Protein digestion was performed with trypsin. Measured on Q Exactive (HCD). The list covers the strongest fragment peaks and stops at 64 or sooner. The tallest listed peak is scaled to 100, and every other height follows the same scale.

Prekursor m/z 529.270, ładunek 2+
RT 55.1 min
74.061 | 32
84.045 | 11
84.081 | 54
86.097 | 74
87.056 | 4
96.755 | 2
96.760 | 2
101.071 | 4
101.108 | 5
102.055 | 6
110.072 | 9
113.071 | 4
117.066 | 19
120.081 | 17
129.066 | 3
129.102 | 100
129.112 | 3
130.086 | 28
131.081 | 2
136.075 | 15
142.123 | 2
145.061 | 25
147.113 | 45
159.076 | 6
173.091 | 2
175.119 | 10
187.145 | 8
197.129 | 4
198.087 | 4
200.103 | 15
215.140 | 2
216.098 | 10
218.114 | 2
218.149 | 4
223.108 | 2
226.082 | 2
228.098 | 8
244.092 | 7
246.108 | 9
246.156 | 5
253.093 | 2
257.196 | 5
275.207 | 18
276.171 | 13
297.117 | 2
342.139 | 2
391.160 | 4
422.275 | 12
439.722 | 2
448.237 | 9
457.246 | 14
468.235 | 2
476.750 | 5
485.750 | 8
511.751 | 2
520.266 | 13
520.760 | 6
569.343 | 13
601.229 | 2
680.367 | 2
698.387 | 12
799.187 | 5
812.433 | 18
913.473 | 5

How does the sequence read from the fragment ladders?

With m/z 529.270 and charge 2+, the precursor has a neutral mass of 1056.525 Da.

y series from the C-terminal end, starting value H2O + H+ (19.018):
y1 147.113: +128.095 = K
y2 275.207: +128.094 = K
y3 422.275: +147.068 = F
y4 569.343: +147.068 = F
y5 698.387: +129.044 = E
y6 812.433: +114.046 = N
y7 913.473: +101.040 = T
Final y -> MH+: 144.06 = a gap (could be G + S, in either order)

b-ion ladder, read starting at the N-terminus, from a single proton (1.007):
b2 145.061: +144.054 = a gap (could be G + S, in either order)
b3 246.108: +101.047 = T

These singly charged ions give only part of the sequence: [144.054 Da]TNEFFKK.

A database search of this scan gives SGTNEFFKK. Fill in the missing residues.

144.054 Da is SG, whose residues add up to 144.053.
Peptide mass: 1056.524 Da (calculated).

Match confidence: very high
Peaks accounted for:
imm T 74.061
imm E-18 84.045
imm K-17 84.081
imm N 87.056
imm K 101.108
imm E 102.055
a2 117.066
imm F 120.081
y1-18 129.102
y1-17 130.086
b2 145.061
y1 147.113
a3 218.114
b3-18 228.098
b3 246.108
y2-18 257.196
y2 275.207
b4-18 342.139
internal NEF 391.160
y3 422.275
y7-18^2+ 448.237
y7^2+ 457.246
y8-18^2+ 476.750
y8^2+ 485.750
parent-18^2+ 520.266
parent-17^2+ 520.760
y4 569.343
y5-18 680.367
y5 698.387
y6 812.433
y7 913.473